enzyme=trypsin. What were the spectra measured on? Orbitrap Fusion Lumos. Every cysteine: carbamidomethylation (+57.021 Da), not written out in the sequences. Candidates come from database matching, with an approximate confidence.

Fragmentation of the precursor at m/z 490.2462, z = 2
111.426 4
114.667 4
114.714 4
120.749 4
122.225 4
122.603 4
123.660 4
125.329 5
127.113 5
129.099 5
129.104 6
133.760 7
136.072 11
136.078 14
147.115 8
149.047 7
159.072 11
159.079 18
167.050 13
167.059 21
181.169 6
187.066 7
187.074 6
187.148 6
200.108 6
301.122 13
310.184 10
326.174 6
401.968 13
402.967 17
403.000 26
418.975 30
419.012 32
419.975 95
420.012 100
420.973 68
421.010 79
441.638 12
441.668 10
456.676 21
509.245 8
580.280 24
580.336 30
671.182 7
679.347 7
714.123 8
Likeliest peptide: DANVAAQYK [0.90]
Elemental formula: C42H66N12O15
Mass error: +0.8 ppm
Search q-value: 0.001
Residues whose order the peaks leave open: D1-A2, V4-Q7
Ions assigned: y1-H2O = 129.104, imm(Y) = 136.078, y1 = 147.115, a2 = 159.079, b2 = 187.074, b3 = 301.122, y2 = 310.184